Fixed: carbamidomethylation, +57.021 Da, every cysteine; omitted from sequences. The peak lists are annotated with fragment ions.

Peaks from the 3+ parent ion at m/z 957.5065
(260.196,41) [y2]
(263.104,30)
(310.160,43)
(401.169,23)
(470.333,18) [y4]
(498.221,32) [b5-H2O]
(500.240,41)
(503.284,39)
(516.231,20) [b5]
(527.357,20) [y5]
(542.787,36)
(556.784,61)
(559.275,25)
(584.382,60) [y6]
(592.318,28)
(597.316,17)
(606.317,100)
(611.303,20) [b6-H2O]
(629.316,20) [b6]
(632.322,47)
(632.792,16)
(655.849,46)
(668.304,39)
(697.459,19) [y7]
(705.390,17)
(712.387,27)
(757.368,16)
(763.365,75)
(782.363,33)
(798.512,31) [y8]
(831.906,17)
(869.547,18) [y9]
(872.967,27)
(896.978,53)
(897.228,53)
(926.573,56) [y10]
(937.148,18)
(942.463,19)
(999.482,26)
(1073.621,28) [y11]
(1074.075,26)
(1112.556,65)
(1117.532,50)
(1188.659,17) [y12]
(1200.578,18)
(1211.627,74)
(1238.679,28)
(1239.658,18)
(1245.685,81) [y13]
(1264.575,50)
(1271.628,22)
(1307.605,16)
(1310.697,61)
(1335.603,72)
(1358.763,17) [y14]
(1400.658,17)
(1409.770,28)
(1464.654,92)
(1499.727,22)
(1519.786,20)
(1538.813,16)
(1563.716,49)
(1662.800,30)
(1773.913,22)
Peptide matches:
1) EEGTVITGQNQLQNLGDFGATLGGPILK 90%
Modified residues: none | Molecular formula: C125H204N34O43 | Precursor error: +5.4 ppm | Cleavages seen: 14 of 27 | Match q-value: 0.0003 | Protein: TonB-dependent transporter Oar (oar, P38370) | Protein positions: 271-298 | Residues whose order the peaks leave open: E1-V5, T7-N14, P25-I26, L27-K28

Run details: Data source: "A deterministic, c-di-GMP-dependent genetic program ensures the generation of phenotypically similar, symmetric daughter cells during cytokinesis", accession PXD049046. The sample was obtained from Myxococcus xanthus. Conditions of this sample: material: cells; treatment: biotin 100 µM and cephalexin 35 µg/ml; time: 4 h; medium: 1% CTT liquid medium; extract: streptavidin enrichment of biotinylated proteins, on-bead tryptic digest. Protein cleavage by trypsin. The instrument in this experiment was Orbitrap Exploris 480; ions were fragmented by HCD.